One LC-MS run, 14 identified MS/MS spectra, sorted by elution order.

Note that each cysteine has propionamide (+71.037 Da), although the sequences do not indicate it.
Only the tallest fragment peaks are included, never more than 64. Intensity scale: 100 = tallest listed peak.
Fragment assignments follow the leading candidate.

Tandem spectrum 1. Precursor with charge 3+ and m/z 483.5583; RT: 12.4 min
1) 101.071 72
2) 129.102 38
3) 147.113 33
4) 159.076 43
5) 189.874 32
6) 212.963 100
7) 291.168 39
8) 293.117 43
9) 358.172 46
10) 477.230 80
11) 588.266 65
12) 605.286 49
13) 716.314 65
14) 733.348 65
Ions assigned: y5 at 477.23; immonium Q at 101.07; y6-NH3 at 588.27; b8 at 716.31; y7 at 733.35; y6 at 605.29; y7-H2O(2+) at 358.17; b2 at 159.08; y3 at 291.17; y1-H2O at 129.10; y1 at 147.11
Best hit: TGGGDQSLQQGEGSK
Probability correct: 90%

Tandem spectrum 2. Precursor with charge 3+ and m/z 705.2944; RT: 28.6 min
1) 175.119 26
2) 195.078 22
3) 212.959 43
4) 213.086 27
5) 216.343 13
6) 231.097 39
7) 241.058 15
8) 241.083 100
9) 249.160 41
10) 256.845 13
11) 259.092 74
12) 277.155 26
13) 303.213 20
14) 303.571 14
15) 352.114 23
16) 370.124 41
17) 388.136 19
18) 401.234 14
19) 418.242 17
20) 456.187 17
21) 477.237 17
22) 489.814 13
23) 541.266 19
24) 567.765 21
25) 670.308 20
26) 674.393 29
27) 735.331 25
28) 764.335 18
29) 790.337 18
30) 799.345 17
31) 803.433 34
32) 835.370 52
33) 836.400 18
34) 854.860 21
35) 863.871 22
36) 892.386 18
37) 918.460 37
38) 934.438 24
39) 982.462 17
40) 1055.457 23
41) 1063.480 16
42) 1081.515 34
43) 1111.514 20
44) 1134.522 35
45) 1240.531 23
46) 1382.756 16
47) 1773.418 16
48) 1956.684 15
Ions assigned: b2-H2O at 241.08; b2 at 259.09; b3-H2O at 370.12; a2 at 231.10; y8 at 918.46; y9 at 1081.52; y7 at 803.43; y6 at 674.39; y1 at 175.12; y14(2+) at 863.87; y14-H2O(2+) at 854.86; y11(2+) at 670.31; y2 at 303.21; y9(2+) at 541.27; b3 at 388.14; y13(2+) at 799.35
Best hit: EEEEEEEEYDEGSNLKR
Probability correct: 99%

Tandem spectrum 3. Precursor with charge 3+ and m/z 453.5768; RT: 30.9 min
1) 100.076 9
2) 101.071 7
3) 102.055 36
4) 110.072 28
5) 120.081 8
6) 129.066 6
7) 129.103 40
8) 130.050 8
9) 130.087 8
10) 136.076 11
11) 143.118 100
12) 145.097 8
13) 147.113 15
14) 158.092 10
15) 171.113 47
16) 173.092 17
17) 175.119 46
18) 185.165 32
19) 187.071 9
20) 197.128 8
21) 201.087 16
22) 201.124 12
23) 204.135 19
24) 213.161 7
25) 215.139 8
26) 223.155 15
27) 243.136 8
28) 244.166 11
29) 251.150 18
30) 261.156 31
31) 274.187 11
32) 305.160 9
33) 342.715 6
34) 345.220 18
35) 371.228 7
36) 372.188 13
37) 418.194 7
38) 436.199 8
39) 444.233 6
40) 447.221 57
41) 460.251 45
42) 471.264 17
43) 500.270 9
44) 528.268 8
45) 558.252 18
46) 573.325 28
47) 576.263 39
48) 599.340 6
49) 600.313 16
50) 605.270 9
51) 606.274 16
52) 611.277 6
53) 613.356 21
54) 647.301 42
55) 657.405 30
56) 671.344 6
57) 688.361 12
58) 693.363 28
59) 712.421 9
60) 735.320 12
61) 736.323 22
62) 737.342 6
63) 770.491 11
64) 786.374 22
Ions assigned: y5 at 447.22; y7 at 647.30; y1-H2O at 129.10; y6 at 576.26; immonium E at 102.06; y3 at 261.16; b5 at 613.36; y2 at 204.14; y6-H2O at 558.25; y1 at 147.11; y4-H2O at 372.19; int KELE at 500.27; b6 at 712.42; y1-NH3 at 130.09; b3 at 371.23
Best hit: LKELEVAEGEGGK
Probability correct: 99%

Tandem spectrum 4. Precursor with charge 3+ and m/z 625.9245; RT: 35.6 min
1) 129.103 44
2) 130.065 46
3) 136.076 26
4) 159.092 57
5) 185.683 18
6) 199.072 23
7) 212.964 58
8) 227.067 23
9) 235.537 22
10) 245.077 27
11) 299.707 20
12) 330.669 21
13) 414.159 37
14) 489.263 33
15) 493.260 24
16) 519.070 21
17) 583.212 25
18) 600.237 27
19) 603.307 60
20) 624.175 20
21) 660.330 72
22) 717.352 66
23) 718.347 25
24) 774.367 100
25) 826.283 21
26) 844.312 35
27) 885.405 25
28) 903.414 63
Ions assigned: y10 at 774.37; y8 at 660.33; y9 at 717.35; y11 at 903.41; y7 at 603.31; immonium W at 159.09; y2-NH3(2+) at 130.07; y1-H2O at 129.10; int PSDN at 414.16; b7 at 844.31; y5 at 489.26; b2 at 245.08; int PSDNW at 600.24; y11-H2O at 885.41; b2-H2O at 227.07; y8(2+) at 330.67
Best hit: EDPSDNWEEGGGGGGGVEK
Probability correct: 90%

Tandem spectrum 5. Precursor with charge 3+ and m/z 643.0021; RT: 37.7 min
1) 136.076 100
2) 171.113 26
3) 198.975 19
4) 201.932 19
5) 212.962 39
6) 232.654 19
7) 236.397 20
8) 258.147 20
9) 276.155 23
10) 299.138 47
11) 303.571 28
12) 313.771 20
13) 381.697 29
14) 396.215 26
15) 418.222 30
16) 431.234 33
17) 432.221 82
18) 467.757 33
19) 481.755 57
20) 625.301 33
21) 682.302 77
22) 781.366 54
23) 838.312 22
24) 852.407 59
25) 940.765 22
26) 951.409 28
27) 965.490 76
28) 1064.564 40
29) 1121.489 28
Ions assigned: immonium Y at 136.08; b8(2+) at 432.22; y6 at 682.30; y9 at 965.49; y8 at 852.41; b9(2+) at 481.76; y7 at 781.37; y10 at 1064.56; a2 at 171.11; y2 at 276.16; y2-H2O at 258.15
Best hit: TPDKVNHAVLAVGYGEEK
Probability correct: 90%

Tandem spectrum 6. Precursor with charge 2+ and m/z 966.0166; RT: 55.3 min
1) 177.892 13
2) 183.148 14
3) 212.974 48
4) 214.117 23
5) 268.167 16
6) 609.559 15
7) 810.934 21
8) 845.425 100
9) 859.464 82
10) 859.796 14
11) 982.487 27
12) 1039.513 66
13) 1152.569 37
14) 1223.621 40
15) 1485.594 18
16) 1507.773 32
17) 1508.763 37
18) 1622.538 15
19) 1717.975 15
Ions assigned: y8 at 845.43; y18(2+) at 859.46; y10 at 1039.51; y12 at 1223.62; y16 isotope at 1508.76; y16 at 1507.77; y9 at 982.49; b2 at 214.12; y17(2+) at 810.93; int PLG at 268.17
Best hit: VNPLGGAVALGHPLGCTGAR
Probability correct: 90%

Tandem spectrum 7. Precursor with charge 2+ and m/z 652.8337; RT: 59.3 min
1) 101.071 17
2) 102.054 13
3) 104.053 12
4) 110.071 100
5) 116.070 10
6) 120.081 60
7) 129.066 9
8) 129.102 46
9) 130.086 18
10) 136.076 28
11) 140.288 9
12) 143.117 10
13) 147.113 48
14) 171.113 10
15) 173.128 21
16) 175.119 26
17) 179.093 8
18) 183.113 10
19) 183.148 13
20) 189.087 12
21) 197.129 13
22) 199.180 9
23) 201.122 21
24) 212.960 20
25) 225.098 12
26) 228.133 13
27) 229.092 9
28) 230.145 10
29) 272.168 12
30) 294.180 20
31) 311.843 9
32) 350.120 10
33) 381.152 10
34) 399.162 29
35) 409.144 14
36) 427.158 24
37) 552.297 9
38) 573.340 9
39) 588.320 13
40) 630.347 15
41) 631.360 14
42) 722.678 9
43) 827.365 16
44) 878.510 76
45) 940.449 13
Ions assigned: immonium H at 110.07; y8 at 878.51; immonium F at 120.08; y1 at 147.11; y1-H2O at 129.10; a4 at 399.16; b4 at 427.16; y2 at 294.18; y1-NH3 at 130.09; b8 at 827.37; b4-H2O at 409.14; b9 at 940.45; int SH at 225.10; int GL-CO at 143.12; int GL at 171.11
Best hit: DSSHPFVGLAFK
Probability correct: 90%

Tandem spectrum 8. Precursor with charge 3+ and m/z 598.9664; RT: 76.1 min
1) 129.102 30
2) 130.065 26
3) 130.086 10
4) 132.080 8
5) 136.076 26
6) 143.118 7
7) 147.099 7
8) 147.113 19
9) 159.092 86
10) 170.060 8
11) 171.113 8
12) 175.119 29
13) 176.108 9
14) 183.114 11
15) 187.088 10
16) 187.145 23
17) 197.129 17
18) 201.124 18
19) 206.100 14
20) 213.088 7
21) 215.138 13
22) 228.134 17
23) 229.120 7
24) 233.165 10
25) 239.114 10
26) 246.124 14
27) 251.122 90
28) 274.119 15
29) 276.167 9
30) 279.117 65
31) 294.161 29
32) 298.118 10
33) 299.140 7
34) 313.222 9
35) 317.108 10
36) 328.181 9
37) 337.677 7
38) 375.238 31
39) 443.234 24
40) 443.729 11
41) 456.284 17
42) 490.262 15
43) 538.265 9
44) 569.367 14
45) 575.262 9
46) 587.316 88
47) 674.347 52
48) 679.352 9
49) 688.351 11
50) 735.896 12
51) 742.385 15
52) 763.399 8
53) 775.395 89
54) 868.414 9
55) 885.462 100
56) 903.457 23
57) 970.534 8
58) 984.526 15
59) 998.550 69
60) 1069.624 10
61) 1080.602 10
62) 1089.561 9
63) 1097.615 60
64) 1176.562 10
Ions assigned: a2 at 251.12; y7 at 775.40; y5 at 587.32; immonium W at 159.09; b2 at 279.12; y6 at 674.35; y3 at 375.24; y5(2+) at 294.16; y1 at 175.12; y8 at 903.46; int LS at 201.12; int IGG at 228.13; y4 at 490.26; int SW at 274.12; int SW-CO at 246.12; int LS-H2O at 183.11; b7-H2O at 688.35; y10 at 1176.56; int IG at 171.11; int IG-CO at 143.12; y6(2+) at 337.68; int PD at 213.09
Best hit: MFIGGLSWQTSPDSLR
Probability correct: 99%

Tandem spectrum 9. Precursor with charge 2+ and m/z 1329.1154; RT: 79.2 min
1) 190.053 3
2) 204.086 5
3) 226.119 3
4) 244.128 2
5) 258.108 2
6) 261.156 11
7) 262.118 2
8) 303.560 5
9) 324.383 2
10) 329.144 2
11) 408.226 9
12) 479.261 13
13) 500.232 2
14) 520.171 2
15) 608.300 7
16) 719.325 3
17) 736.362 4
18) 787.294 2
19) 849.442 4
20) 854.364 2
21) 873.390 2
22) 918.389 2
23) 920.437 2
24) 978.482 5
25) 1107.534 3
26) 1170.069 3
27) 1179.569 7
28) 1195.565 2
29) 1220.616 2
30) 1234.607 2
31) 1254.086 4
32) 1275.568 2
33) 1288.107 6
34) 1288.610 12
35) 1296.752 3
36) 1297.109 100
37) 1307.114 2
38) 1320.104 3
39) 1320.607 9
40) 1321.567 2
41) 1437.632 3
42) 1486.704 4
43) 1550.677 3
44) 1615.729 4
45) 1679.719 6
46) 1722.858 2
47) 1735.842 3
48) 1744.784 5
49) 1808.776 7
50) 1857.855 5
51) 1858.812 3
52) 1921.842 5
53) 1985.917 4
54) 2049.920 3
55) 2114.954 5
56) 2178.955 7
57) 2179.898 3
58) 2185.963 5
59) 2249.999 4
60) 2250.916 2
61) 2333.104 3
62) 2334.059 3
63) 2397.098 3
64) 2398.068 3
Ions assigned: precursor-CH4SO(2+) at 1297.11; y4 at 479.26; y2 at 261.16; precursor-NH3(2+) at 1320.61; y3 at 408.23; y5 at 608.30; b18 at 2178.96; b15 at 1808.78; b14 at 1679.72; b15-CH4SO at 1744.78; b16 at 1921.84; y8 at 978.48; y6 at 736.36; b13-CH4SO at 1486.70; b17-CH4SO at 1985.92; y7 at 849.44; b19 at 2250.00; b12 at 1437.63; y20(2+) at 1170.07; b1 at 190.05; precursor-H2O(2+) at 1320.10; b17 at 2049.92; b20 at 2397.10; b13 at 1550.68; b12(2+) at 719.33; y9 at 1107.53; b4 at 520.17; int EELQ at 500.23; y10 at 1220.62; int QEA at 329.14; y2-NH3 at 244.13; y21(2+) at 1234.61; b8-H2O at 918.39
Best hit: (+42.01)-M(+15.99)ENSTTTISREELEELQEAFNK
Probability correct: 99%

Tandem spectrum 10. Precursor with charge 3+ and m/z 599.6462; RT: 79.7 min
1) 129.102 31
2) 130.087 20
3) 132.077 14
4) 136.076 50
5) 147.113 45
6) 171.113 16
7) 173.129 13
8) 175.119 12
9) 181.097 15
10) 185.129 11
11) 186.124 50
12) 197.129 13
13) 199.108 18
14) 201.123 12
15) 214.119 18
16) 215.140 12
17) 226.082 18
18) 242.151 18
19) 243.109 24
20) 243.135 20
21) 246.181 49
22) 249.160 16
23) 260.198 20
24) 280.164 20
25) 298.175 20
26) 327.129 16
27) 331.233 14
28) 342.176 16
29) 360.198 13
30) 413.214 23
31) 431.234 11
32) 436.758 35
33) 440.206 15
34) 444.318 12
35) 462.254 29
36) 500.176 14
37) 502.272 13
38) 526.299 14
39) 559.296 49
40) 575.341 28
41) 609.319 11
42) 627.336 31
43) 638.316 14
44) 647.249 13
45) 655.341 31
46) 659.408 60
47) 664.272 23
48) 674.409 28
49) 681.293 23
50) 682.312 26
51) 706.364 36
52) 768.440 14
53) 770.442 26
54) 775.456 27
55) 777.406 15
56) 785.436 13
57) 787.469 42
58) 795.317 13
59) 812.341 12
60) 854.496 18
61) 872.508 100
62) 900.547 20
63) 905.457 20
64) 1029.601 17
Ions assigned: y8 at 872.51; immonium Y at 136.08; y2 at 246.18; y1 at 147.11; y8(2+) at 436.76; y1-H2O at 129.10; int PTVITD at 627.34; y4 at 462.25; y6 at 674.41; y5 at 575.34; y7 at 775.46; b2 at 243.11; b6 at 681.29; b6-NH3 at 664.27; int PTV-H2O at 280.16; int PTV at 298.18; y1-NH3 at 130.09; y8-H2O at 854.50; b2-NH3 at 226.08; b7-NH3 at 795.32; b7 at 812.34
Best hit: NQAGYFMLPTVITDVK
Probability correct: 99%
Looks chimeric with: NVQALEIELQSQLALK [z=3] - b2 at 214.12; y2 at 260.20; y3 at 331.23; b3 at 342.18; b4 at 413.21; y4 at 444.32; b5 at 526.30; b6 at 655.34; y6 at 659.41; y7 at 787.47; y8 at 900.55

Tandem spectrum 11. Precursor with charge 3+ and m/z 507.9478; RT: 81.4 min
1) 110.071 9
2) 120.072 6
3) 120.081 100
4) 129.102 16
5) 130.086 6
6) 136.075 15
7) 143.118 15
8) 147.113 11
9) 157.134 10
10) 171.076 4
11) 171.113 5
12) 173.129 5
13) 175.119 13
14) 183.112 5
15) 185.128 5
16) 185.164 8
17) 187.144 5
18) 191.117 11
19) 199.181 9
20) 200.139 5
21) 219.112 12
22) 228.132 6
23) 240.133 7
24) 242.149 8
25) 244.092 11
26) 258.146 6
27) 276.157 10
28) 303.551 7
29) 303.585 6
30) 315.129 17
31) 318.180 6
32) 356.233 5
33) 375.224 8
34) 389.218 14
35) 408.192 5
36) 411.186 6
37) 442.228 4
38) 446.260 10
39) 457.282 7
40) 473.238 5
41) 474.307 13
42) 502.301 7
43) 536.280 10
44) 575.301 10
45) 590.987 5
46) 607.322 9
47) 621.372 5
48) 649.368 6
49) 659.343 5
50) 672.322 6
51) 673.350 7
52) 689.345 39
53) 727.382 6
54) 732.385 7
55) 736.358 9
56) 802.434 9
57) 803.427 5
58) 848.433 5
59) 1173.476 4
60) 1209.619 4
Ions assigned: immonium F at 120.08; y6 at 689.35; int NEA at 315.13; y1-H2O at 129.10; int LG-CO at 143.12; b4 at 389.22; a5 at 474.31; b2 at 219.11; int NE at 244.09; y1 at 147.11; a2 at 191.12; y5 at 575.30; int AL-CO at 157.13; y4 at 446.26; y2 at 276.16; y7 at 802.43; int ALG at 242.15; y3 at 375.22; b5 at 502.30; int GIF at 318.18; y6-NH3 at 672.32; b6 at 649.37; y1-NH3 at 130.09; int IN at 228.13; y2-H2O at 258.15; a6 at 621.37; int AL at 185.13; int LG at 171.11; int IN-CO at 200.14
Best hit: FALGIFAINEAVEK
Probability correct: 99%

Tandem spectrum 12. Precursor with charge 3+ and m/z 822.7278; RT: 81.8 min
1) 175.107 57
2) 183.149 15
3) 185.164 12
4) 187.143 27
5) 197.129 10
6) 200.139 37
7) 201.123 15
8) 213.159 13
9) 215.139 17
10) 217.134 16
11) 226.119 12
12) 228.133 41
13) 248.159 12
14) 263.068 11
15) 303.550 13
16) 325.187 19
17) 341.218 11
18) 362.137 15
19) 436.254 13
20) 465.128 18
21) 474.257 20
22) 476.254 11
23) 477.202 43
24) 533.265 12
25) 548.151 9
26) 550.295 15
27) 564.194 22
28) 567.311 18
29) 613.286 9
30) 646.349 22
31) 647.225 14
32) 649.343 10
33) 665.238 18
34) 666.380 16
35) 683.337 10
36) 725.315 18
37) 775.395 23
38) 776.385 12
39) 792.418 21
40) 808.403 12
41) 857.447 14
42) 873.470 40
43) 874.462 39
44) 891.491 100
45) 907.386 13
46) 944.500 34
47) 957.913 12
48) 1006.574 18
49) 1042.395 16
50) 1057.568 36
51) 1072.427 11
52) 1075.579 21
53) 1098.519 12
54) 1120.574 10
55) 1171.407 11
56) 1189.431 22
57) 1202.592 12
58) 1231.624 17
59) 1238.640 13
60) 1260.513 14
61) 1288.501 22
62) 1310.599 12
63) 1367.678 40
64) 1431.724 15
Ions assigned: b9 at 891.49; y2 at 175.11; b9-H2O at 873.47; b13 at 1367.68; b9-NH3 at 874.46; b11-H2O at 1057.57; b8-NH3 at 775.40; b7-NH3 at 646.35; b11 at 1075.58; b8 at 792.42; int PLN at 325.19; int SDDM(+15.99) at 465.13; int PLNLE at 567.31; int PSYEFT at 725.32; int PLNLEV at 666.38; b6 at 550.30; int DM(+15.99)V at 362.14; b5 at 436.25; b12 at 1238.64; b6-NH3 at 533.27; b3 at 226.12; int LNL at 341.22
Best hit: GPAPLNLEVPSYEFTSDDM(+15.99)VIVG
Probability correct: 90%

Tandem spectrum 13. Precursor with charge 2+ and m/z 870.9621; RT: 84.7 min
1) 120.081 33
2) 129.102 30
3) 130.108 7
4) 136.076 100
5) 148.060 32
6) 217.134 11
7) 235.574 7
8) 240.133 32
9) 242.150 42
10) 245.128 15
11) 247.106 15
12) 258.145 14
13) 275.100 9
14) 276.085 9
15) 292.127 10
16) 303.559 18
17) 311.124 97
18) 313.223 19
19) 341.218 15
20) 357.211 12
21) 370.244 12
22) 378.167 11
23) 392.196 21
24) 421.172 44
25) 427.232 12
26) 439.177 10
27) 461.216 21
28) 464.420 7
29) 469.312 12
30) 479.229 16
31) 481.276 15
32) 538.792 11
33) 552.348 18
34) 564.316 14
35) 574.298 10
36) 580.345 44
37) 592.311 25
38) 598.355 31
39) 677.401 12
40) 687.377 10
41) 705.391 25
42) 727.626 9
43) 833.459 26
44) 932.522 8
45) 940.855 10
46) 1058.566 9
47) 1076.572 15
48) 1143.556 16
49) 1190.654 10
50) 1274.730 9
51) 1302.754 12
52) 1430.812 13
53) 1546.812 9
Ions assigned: immonium Y at 136.08; y2 at 311.12; b6-H2O at 580.35; y3-H2O at 421.17; int LQ at 242.15; immonium F at 120.08; y1 at 148.06; b2-H2O at 240.13; b6 at 598.36; int PFFSLL at 705.39; int PFFSL at 592.31; int PFF at 392.20; int PFFS at 479.23; y9 at 1143.56; int PF at 245.13; int LGAV at 341.22; b5-H2O at 481.28; b10 at 1076.57; b2 at 258.15; b13 at 1430.81; int KLGA at 370.24; b7-H2O at 677.40; b12 at 1302.75; b10(2+) at 538.79; int PF-CO at 217.13; y3 at 439.18; int QY at 292.13; b10-H2O at 1058.57
Best hit: EKLGAVPFFSLLQYE
Probability correct: 90%

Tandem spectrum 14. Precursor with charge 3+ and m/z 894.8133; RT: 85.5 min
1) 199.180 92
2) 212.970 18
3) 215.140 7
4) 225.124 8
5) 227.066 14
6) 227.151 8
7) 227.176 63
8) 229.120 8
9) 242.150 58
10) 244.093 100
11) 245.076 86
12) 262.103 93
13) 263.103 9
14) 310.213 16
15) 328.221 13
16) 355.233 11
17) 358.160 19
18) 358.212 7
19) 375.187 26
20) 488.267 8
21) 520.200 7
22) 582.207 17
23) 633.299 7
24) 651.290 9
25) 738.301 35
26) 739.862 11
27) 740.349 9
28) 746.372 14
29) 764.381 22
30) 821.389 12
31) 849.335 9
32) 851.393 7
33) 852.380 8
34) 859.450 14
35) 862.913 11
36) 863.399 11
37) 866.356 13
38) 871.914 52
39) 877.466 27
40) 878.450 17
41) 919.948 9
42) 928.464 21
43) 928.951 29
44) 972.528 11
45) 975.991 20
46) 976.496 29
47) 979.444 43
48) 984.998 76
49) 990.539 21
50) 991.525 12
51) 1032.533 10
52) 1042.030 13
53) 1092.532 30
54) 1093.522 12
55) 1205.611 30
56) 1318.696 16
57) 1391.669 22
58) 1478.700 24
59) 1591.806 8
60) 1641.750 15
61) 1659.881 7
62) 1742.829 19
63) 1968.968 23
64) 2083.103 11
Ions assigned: y2-H2O at 244.09; y2 at 262.10; a2 at 199.18; y2-NH3 at 245.08; b18(2+) at 985.00; b2 at 227.18; int LQ at 242.15; b18-H2O(2+) isotope at 976.50; b8 at 877.47; y3 at 375.19; b7 at 764.38; b9 at 990.54; b18-H2O(2+) at 975.99; y3-NH3 at 358.16; b3-H2O at 310.21; b7-H2O at 746.37; b8-H2O at 859.45; b3 at 328.22; int LLQ at 355.23; b19-H2O(2+) at 1032.53; int DI at 229.12; y4 at 488.27; int IT at 215.14
Best hit: IITYSGELLLQGVHDDVDIILLQD
Probability correct: 90%

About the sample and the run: Species of origin: Bos taurus. Sample details: strain: German Holstein; material: kidney cortex and medulla; medium: total mixed ration, 15% crude protein. The peptides result from digestion with trypsin. Spectra from Q Exactive HF.